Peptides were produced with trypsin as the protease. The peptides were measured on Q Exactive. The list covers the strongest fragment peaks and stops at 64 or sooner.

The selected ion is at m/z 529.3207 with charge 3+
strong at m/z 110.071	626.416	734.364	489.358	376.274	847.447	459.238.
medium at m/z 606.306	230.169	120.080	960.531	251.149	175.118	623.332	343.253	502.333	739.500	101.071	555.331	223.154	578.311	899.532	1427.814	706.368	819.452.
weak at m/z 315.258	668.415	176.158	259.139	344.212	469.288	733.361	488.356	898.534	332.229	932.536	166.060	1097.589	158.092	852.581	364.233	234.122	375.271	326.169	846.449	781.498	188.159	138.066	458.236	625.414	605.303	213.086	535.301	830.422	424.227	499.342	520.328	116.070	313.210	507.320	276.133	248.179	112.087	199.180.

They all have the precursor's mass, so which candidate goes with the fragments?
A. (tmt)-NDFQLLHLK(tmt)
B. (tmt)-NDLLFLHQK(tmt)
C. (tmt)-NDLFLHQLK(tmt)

It's A: (tmt)-NDFQLLHLK(tmt). Looking at matched b and y ions, we get 12 for A, 3 for B and 5 for C.

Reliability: 0.99
Interpreted peaks: imm. Q = 101.07, imm. H = 110.07, imm. F = 120.08, int LH-CO = 223.15, intact tag = 230.17, int LH = 251.15, int FQ = 276.13, b1+ = 344.21, int LLH = 364.23, y1+ = 376.27, b2+ = 459.24, y2+ = 489.36, a3+ = 578.31, b3+ = 606.31, y3+ = 626.42, a4+ = 706.37, b4+ = 734.36, y4+ = 739.50, a5+ = 819.45, b5-NH3+ = 830.42, b5+ = 847.45, y5+ = 852.58, a6+ = 932.54, b6+ = 960.53, b7+ = 1097.59